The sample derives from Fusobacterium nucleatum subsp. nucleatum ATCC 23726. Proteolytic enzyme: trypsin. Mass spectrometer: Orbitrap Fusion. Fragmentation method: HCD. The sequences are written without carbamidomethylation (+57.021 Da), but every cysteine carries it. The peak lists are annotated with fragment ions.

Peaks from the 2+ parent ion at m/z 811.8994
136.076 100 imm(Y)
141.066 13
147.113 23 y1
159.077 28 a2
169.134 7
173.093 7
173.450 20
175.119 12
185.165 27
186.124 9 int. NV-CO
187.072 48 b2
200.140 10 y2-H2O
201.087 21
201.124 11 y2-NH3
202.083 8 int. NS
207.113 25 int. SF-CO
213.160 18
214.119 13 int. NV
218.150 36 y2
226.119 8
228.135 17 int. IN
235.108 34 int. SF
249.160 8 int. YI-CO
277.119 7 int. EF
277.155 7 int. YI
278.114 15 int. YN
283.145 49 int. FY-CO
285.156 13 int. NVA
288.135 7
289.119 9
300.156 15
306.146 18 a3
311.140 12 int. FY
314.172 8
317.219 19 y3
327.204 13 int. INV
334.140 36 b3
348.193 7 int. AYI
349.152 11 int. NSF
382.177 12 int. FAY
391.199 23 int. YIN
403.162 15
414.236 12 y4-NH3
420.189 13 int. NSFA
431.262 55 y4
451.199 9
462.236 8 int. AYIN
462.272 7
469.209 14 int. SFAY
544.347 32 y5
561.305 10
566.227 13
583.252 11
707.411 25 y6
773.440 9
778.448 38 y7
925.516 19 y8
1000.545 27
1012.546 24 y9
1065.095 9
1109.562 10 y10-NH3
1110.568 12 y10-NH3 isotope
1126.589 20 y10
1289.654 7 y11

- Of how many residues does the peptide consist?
  Residues: 14.

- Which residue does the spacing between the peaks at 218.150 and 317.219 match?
  The gap equals 99.069 and corresponds to valine (V), which has a residue mass of 99.068.

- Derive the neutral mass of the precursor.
  That works out to 1621.784 Da: (m/z − 1.00728) × 2.

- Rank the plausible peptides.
  #1 GEFYNSFAYINVAK, 99%

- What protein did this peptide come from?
  Organic solvent tolerance protein OstA (HMPREF0397_0253, D5RAL8), residues 103 to 116.

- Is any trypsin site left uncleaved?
  It has none.